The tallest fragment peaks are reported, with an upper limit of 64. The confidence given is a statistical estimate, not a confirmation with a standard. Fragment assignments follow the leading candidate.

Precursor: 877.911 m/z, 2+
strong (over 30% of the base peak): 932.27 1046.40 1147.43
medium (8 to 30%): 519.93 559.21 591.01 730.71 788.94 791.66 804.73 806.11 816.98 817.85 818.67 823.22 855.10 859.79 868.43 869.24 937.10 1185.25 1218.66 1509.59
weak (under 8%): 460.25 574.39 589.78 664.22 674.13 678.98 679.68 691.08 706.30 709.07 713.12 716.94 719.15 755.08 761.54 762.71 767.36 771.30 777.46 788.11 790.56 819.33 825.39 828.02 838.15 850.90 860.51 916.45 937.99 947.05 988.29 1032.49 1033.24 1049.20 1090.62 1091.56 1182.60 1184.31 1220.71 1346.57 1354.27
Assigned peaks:
mz,ion
932.27,y8+
1046.40,y9+
1147.43,y10+
730.71,y14++
823.22,b8+
1218.66,y11+
806.11,b8-NH3+
591.01,b6-NH3+
559.21,y5+
519.93,b5-NH3+
1509.59,b14+
706.30,y6+
691.08,b7-H2O+
1346.57,y13+
1049.20,b10+
709.07,b7+
Suggested sequence: YMNGAATNPEFDVVAR, secure
Elemental formula: C76H115N21O25S | Monoisotopic mass: 1753.8094 Da | Matched intensity: 47% | Observed mass: 1753.807 Da

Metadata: Proteins were proteolysed with trypsin. Setup: Orbitrap Fusion Lumos, CID. Fragments were measured at unit resolution, so match them within 0.5 m/z.